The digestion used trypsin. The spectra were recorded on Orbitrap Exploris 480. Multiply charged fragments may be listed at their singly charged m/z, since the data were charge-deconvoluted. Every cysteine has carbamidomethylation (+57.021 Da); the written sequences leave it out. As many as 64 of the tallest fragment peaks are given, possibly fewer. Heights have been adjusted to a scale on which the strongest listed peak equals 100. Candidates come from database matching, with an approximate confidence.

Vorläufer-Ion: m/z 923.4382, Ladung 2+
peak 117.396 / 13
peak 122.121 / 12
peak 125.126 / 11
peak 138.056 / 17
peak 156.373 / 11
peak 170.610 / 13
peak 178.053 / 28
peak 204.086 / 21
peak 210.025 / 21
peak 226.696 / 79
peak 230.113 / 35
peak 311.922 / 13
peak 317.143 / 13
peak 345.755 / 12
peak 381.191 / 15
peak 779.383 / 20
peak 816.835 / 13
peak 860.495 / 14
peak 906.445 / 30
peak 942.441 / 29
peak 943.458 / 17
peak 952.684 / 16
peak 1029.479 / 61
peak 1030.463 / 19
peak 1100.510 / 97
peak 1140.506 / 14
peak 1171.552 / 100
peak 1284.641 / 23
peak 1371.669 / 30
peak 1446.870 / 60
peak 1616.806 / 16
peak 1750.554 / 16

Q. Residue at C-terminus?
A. Glutamine [Q].

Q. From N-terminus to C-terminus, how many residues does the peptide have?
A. Peptide length = 18 residues.

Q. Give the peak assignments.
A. 230.113 -> b2, 317.143 -> b3, 381.191 -> y3, 779.383 -> y7, 942.441 -> y8, 1029.479 -> y9, 1100.510 -> y10, 1171.552 -> y11, 1284.641 -> y12, 1371.669 -> y13

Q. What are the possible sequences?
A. TQSSASLAASYAAQQHPQ (high)

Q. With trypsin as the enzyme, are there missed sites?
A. Zero missed sites.

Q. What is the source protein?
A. RNA-binding protein 14 (RBM14, Q96PK6), residues 518 to 535.